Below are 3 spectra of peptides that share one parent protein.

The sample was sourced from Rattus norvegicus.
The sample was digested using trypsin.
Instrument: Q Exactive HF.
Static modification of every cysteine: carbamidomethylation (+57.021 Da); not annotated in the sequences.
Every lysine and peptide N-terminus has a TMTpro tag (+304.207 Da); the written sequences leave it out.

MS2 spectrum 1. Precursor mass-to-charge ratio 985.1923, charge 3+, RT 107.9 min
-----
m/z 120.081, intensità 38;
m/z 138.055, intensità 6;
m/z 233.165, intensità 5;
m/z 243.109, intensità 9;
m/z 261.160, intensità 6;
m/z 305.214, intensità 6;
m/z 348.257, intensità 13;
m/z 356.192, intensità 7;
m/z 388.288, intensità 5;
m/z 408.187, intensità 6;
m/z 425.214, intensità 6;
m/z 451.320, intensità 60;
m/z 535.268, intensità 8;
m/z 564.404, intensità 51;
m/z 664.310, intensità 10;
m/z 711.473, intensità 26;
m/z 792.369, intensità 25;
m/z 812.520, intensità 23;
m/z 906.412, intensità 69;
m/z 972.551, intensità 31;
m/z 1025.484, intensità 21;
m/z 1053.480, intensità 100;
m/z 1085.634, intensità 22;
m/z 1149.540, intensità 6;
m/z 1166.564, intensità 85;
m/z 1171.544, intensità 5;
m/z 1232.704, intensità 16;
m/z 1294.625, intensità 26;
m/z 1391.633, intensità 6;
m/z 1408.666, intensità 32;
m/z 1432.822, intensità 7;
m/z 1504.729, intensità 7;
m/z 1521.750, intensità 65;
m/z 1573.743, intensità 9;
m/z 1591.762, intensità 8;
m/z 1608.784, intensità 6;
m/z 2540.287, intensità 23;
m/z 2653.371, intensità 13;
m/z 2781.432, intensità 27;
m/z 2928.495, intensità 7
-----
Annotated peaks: 451.320: y1, 564.404: y2, 711.473: y3, 812.520: y4, 972.551: y5, 1085.634: y6, 1232.704: y7, 1432.822: y9, 535.268: b2, 664.310: b3, 792.369: b4, 906.412: b5, 1053.480: b6, 1166.564: b7, 1294.625: b8, 1408.666: b9, 1521.750: b10, 1608.784: b11, 1149.540: b7-NH3, 1391.633: b9-NH3, 1504.729: b10-NH3, 1591.762: b11-NH3, 1025.484: a6, 233.165: int(FI-CO), 243.109: int(QN), 261.160: int(FI), 356.192: int(IQN), 120.081: imm(F), 305.214: cleaved tag
Likeliest peptide: DDEQNFIQNLSLFLCTFLK
Match confidence: 99%

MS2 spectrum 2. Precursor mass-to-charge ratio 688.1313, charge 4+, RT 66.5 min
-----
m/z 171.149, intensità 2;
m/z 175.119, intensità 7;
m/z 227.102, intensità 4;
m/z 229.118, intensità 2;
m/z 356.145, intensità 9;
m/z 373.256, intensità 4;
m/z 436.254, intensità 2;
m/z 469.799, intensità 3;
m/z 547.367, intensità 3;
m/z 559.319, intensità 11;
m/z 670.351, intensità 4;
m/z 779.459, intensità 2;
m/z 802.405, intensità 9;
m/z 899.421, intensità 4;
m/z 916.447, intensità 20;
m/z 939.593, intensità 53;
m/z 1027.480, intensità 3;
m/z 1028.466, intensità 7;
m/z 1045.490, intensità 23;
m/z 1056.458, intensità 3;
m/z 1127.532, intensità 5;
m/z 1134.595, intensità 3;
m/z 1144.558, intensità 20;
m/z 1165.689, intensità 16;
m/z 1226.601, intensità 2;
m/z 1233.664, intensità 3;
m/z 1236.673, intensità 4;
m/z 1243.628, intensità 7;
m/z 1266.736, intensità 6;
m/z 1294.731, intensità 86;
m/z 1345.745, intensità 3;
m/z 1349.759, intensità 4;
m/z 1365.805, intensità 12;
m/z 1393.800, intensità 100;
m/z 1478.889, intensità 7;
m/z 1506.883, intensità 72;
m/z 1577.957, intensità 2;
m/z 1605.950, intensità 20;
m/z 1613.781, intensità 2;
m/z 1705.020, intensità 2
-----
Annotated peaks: 175.119: y1, 373.256: y3, 559.319: y5, 802.405: y7, 916.447: y8, 1045.490: y9, 1144.558: y10, 1243.628: y11, 436.254: b1, 939.593: b3, 1165.689: b5, 1294.731: b6, 1393.800: b7, 1506.883: b8, 1605.950: b9, 1705.020: b10, 670.351: y6-NH3, 899.421: y8-NH3, 1027.480: y9-H2O, 1028.466: y9-NH3, 1127.532: y10-NH3, 1226.601: y11-NH3, 1266.736: a6, 1365.805: a7, 1478.889: a8, 1577.957: a9, 227.102: int(PE), 229.118: int(EV), 356.145: int(PEE)
Likeliest peptide: MAKPEEVLVVENDQGEVVR
Match confidence: 99%

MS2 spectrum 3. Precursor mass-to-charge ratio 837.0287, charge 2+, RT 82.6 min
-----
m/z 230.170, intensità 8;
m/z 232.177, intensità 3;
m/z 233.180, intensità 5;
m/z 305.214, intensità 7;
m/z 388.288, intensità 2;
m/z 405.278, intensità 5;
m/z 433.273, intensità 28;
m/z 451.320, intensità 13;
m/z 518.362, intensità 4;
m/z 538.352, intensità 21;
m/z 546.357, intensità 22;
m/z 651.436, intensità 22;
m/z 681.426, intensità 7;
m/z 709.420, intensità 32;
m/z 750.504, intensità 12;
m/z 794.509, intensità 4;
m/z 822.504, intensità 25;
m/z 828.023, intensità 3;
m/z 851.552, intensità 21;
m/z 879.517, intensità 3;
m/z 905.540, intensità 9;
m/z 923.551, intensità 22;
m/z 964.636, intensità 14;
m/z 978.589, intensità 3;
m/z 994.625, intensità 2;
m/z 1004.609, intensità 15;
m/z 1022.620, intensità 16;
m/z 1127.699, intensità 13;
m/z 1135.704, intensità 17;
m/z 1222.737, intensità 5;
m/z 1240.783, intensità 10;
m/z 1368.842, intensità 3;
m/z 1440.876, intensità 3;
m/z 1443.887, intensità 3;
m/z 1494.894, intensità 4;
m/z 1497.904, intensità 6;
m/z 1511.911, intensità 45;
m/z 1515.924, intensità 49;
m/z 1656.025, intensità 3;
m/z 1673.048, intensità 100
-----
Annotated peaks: 451.320: y1, 538.352: y2, 651.436: y3, 750.504: y4, 851.552: y5, 964.636: y6, 1127.699: y7, 1240.783: y8, 433.273: b1, 546.357: b2, 709.420: b3, 822.504: b4, 923.551: b5, 1022.620: b6, 1135.704: b7, 1222.737: b8, 905.540: b5-H2O, 1004.609: b6-H2O, 405.278: a1, 518.362: a2, 681.426: a3, 794.509: a4, 994.625: a6, 828.023: precursor-H2O++, 1673.048: precursor, 305.214: cleaved tag
Likeliest peptide: QLYLTVLSK
Match confidence: 99%

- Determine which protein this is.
  Exportin-1 (Xpo1, Q80U96).

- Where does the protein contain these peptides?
  DDEQNFIQNLSLFLCTFLK (313-331), QLYLTVLSK (407-415), MAKPEEVLVVENDQGEVVR (424-442).

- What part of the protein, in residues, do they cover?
  The peptides include 47 of the 1071 residues of the protein (4%).